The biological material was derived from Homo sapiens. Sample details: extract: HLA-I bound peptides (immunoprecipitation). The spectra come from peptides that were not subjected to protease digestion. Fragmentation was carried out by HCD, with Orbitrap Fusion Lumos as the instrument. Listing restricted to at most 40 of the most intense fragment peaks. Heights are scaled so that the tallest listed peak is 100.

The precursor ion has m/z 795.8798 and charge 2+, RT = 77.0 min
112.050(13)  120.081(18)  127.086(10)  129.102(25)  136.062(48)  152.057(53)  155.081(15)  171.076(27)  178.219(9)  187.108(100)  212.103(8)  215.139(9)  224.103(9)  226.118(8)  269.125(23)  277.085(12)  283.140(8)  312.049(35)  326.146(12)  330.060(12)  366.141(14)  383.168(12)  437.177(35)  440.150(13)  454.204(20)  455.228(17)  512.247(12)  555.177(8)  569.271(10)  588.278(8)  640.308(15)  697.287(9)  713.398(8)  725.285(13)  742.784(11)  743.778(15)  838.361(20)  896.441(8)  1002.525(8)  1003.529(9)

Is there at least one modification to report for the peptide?
Yes, namely oxidation on M1.

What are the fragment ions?
| m/z | ion |
|---|---|
| 187.11 | y2 |
| 455.23 | y5 |
| 512.25 | y6 |
| 569.27 | y7 |
| 640.31 | y8 |
| 277.09 | b2 |
| 440.15 | b3 |
| 555.18 | b4 |
| 725.29 | b6 |
| 838.36 | b7 |
| 283.14 | y3-H2O |
| 697.29 | a6 |
| 212.10 | internal-GGP |
| 269.13 | internal-PGN |
| 326.15 | internal-GPGN |

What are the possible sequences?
{"M[+15.9949]EYDGILIAGGPGNPA": 0.99}

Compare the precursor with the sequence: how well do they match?
Calculated m/z 795.8771 implies an error of +3.4 ppm.